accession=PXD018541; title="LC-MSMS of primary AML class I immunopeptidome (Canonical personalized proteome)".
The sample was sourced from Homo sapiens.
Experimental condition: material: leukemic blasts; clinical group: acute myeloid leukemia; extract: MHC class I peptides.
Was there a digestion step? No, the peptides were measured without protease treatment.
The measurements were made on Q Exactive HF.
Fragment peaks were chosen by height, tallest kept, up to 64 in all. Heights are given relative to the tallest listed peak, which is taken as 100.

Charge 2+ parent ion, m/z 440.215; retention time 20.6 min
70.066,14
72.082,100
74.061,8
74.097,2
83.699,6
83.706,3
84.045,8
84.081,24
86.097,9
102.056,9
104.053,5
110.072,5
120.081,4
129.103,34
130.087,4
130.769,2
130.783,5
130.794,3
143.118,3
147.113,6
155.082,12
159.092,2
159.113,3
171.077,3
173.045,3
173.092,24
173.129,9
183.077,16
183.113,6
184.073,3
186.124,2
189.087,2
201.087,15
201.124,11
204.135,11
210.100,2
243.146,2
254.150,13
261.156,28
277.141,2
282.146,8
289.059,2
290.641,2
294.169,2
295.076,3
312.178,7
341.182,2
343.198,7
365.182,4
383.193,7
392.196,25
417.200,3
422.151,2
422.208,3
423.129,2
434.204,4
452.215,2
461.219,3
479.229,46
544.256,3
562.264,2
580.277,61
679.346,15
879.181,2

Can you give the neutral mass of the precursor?
878.415 Da, where the mass equals 2 times (m/z − 1.00728).

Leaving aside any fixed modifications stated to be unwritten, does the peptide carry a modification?
Nope.

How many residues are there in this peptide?
9 residues.

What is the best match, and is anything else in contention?
EAVTSMGGK, confident

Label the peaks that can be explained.
* 72.082 = immonium V
* 74.061 = immonium T
* 84.045 = immonium E-H2O
* 84.081 = immonium K-NH3
* 102.056 = a1
* 104.053 = immonium M
* 129.103 = y1-H2O
* 130.087 = y1-NH3
* 147.113 = y1
* 171.077 = internal TS-H2O
* 173.092 = a2
* 173.129 = internal VT-CO
* 183.077 = b2-H2O
* 183.113 = internal VT-H2O
* 186.124 = y2-H2O
* 189.087 = internal TS
* 201.087 = b2
* 201.124 = internal VT
* 204.135 = y2
* 243.146 = y3-H2O
* 261.156 = y3
* 282.146 = b3-H2O
* 290.641 = y6(2+)
* 383.193 = b4-H2O
* 392.196 = y4
* 461.219 = y5-H2O
* 479.229 = y5
* 562.264 = y6-H2O
* 580.277 = y6
* 679.346 = y7

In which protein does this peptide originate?
E3 ubiquitin-protein ligase TRIM34 (TRIM34, Q9BYJ4), residues 45 to 53.

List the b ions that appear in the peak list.
b2.

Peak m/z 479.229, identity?
m/z 479.229 = y5; the last 5 residues (SMGGK), charge 1+.